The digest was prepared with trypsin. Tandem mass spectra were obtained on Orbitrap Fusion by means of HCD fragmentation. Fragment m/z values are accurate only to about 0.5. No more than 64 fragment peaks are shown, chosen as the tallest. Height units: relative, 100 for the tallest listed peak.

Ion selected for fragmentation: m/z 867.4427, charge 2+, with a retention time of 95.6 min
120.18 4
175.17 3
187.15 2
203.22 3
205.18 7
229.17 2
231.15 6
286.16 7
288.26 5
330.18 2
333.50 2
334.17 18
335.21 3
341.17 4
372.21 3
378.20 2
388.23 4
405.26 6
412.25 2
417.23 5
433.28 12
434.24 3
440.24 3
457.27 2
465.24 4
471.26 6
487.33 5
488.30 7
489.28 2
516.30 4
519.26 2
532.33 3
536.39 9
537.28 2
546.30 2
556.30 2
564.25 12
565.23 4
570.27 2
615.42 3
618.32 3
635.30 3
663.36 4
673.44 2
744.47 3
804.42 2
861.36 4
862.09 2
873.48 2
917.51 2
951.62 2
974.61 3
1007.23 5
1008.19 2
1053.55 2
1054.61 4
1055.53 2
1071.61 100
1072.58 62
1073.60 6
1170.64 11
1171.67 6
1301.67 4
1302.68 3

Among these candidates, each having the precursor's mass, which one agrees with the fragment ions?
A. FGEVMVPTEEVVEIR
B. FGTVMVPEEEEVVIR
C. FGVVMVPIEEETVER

Option A, FGEVMVPTEEVVEIR. Match counts for b and y ions: 19 for A, 10 for B and 2 for C.

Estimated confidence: firm
Annotated peaks: 175.17: y1, 288.26: y2, 417.23: y3, 516.30: y4, 615.42: y5, 744.47: y6, 873.48: y7, 974.61: y8, 1071.61: y9, 1170.64: y10, 1301.67: y11, 205.18: b2, 334.17: b3, 433.28: b4, 564.25: b5, 663.36: b6, 861.36: b8, 1053.55: y9-H2O, 1054.61: y9-NH3, 187.15: b2-H2O, 546.30: b5-H2O, 405.26: a4, 635.30: a6, 536.39: y9 2+ or a5, 434.24: b4 iso1, 565.23: b5 iso1, 1055.53: y9-NH3 iso1, 1072.58: y9 iso1, 1171.67: y10 iso1, 1302.68: y11 iso1